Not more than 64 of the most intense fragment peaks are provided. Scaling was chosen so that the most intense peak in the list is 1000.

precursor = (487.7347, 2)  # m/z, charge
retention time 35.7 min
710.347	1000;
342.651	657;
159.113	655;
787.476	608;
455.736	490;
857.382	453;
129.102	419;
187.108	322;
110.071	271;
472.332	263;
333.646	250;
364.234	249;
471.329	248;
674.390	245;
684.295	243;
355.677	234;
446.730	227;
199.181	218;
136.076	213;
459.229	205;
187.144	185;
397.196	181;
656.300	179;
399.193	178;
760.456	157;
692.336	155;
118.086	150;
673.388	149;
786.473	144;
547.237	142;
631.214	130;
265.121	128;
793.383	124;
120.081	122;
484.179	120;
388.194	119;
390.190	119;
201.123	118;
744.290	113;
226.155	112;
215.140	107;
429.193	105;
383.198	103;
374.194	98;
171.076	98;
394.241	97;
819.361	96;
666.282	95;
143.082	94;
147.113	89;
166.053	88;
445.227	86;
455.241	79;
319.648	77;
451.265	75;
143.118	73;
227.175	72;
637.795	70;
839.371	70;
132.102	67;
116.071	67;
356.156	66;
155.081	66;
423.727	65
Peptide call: ILHSGSDM[+15.9949]V 0.99
Molecular formula: C40H67N11O15S | Intensity explained: 35% | Order not fixed by the main ion series: G5-D7
Ion assignments: y1 (118.086); y2 (265.121); b2 (227.175); b3 (364.234); b4 (451.265); b7 (710.347); b7(2+) (355.677); b8 (857.382); b8(2+) (429.193); y2-64 (201.123); y6-64 (547.237); y7-64 (684.295); b7-18 (692.336); b8-64 (793.383); b8-18 (839.371); a2 (199.181); precursor-64(2+) (455.736); imm. H (110.071)

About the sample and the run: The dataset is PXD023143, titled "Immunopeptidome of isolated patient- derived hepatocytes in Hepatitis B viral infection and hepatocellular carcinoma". The sample is from Homo sapiens. Recorded for this sample: extract: HLA-I bound peptides (immunoprecipitation). Digestion protocol: none (no protease). For these measurements the instrument was Orbitrap Fusion Lumos and fragmentation was done by HCD.